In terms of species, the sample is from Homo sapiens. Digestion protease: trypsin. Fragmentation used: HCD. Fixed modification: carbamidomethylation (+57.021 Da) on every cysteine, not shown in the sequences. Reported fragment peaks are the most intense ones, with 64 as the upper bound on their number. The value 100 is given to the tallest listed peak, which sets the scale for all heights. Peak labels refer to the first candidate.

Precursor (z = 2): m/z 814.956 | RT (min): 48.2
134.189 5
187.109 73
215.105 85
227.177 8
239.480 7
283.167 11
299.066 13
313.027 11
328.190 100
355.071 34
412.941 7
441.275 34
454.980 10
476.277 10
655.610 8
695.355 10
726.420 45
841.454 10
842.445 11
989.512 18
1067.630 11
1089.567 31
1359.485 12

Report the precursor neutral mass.
Take the m/z, subtract 1.00728, multiply what remains by 2, and you get 1627.897 Da.

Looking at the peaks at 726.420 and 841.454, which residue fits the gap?
Measured gap 115.034 versus residue mass 115.027: a match to asparagine (N) with deamidation.

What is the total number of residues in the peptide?
14 residues.

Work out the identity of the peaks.
187.109: a2
215.105: b2
227.177: int(LL)
328.190: b3
441.275: b4
476.277: y4
726.420: y6
841.454: y7
1089.567: y9

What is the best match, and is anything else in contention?
DVLLVTFN(+0.98)HLDTIK
Match confidence: very strong